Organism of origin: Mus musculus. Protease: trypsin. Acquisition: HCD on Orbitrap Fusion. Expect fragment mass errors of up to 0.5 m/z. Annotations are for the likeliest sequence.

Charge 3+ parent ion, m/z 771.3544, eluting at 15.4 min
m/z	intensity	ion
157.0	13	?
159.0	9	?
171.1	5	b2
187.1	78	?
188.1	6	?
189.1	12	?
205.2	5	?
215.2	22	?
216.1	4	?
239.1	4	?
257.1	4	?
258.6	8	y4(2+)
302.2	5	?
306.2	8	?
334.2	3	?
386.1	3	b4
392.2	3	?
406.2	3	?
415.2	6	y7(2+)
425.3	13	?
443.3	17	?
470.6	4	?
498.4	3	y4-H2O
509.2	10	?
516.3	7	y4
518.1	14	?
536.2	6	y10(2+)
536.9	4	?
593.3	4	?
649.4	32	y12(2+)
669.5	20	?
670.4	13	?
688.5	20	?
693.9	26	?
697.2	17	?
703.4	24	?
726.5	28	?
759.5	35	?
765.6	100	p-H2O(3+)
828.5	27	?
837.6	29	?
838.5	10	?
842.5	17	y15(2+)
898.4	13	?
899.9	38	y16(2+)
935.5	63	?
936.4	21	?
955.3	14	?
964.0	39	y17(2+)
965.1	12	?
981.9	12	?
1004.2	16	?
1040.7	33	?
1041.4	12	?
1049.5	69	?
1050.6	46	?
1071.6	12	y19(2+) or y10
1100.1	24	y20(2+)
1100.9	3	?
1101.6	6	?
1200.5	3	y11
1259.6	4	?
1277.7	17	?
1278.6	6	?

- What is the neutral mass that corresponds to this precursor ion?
  The calculation (m/z − 1.00728) × 3 returns 2311.041 Da.

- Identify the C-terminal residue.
  Arginine (R).

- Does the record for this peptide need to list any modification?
  No modification to report.

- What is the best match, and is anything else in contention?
  LGSQQDQEEPEGQGPTDQGRR
Reliability: 99%

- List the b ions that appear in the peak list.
  b2 and b4.

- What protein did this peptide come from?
  Capping protein, Arp2/3 and myosin-I linker protein 3 (Carmil3, Q3UFQ8), residues 1315 to 1335.

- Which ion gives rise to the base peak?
  m/z 765.6 is assigned as p-H2O(3+), that is, the whole peptide after loss of water.

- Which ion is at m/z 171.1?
  m/z 171.1 is identified as b2, representing the first 2 residues (LG), charge 1+.